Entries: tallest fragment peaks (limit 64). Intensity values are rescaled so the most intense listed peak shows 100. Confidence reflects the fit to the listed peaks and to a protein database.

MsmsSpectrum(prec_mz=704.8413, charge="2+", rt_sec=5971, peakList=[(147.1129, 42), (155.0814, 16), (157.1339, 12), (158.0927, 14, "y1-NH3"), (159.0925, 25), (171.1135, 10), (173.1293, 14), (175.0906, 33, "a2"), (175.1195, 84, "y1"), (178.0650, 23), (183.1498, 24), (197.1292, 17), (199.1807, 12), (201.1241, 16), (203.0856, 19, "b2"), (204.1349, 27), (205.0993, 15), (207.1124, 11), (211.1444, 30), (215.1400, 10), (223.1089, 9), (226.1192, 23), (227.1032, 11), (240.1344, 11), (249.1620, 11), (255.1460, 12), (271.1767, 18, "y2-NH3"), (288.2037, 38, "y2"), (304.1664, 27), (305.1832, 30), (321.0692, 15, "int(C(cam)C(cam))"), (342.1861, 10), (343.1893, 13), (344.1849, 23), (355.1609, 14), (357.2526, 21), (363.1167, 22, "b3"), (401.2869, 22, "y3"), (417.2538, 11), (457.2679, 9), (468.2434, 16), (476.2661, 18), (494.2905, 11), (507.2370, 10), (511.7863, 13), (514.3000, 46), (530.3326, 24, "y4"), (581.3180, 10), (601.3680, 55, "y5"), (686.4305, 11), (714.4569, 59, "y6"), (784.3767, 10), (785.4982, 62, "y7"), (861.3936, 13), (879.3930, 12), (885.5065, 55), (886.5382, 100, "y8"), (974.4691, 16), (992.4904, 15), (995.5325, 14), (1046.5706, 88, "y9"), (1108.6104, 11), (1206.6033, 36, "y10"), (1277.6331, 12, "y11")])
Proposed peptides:
1. MAC(cam)C(cam)TALAELLR (firm, 99%)
Modifications: carbamidomethylation on C3 and carbamidomethylation on C4
Formula: C57H101N17O18S3
Calculated mass: 1407.6673 Da
Bonds covered: 11 of 11
Species: Bombyx mori
Measured neutral mass: 1407.668 Da
Residues the ladder does not order: none

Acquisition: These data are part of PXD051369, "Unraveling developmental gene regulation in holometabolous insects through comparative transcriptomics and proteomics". Sample species: Bombyx mori. Proteins were cut into peptides with trypsin. Instrument: Orbitrap Exploris 480, HCD.